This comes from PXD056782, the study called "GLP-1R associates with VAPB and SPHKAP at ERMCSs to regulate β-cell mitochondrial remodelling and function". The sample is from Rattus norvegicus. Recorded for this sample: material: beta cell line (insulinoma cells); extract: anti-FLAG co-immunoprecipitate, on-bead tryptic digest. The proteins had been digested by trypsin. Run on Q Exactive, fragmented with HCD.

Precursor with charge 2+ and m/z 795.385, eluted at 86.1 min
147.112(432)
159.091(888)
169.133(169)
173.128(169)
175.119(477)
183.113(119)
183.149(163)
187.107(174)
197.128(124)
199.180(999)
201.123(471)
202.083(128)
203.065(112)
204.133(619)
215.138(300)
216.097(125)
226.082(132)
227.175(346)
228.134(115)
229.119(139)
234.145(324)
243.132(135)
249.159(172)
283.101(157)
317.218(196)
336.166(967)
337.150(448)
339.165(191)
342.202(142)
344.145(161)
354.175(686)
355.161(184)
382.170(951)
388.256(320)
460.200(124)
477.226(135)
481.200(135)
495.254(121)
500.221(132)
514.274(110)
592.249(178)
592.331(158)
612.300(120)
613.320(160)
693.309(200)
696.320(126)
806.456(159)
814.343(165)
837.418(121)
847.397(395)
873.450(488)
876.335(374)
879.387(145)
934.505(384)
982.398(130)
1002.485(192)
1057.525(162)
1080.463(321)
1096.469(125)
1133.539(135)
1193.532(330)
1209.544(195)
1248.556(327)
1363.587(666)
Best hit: ILDDMEGNQWALGK, probability 0.99
Modified residues: none
Formula: C69H108N18O23S
Calculated mass: 1588.7555 Da
Intensity explained: 35%
Cleavages seen: 9 of 13
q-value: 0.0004
Order not shown by the fragments: G7-W10
Fragment matches:
147.112(432) "y1"
159.091(888) "imm W"
169.133(169) "?"
173.128(169) "?"
175.119(477) "?"
183.113(119) "?"
183.149(163) "?"
187.107(174) "y2-NH3"
197.128(124) "?"
199.180(999) "a2"
201.123(471) "?"
202.083(128) "?"
203.065(112) "?"
204.133(619) "y2"
215.138(300) "?"
216.097(125) "?"
226.082(132) "?"
227.175(346) "b2"
228.134(115) "?"
229.119(139) "?"
234.145(324) "?"
243.132(135) "?"
249.159(172) "?"
283.101(157) "?"
317.218(196) "y3"
336.166(967) "?"
337.150(448) "?"
339.165(191) "?"
342.202(142) "b3"
344.145(161) "int. LDD"
354.175(686) "?"
355.161(184) "?"
382.170(951) "?"
388.256(320) "y4"
460.200(124) "?"
477.226(135) "?"
481.200(135) "?"
495.254(121) "?"
500.221(132) "int. NQWA"
514.274(110) "?"
592.249(178) "?"
592.331(158) "?"
612.300(120) "?"
613.320(160) "?"
693.309(200) "?"
696.320(126) "?"
806.456(159) "?"
814.343(165) "?"
837.418(121) "?"
847.397(395) "?"
873.450(488) "y8"
876.335(374) "?"
879.387(145) "?"
934.505(384) "?"
982.398(130) "?"
1002.485(192) "y9"
1057.525(162) "?"
1080.463(321) "?"
1096.469(125) "?"
1133.539(135) "y10"
1193.532(330) "?"
1209.544(195) "?"
1248.556(327) "y11"
1363.587(666) "y12"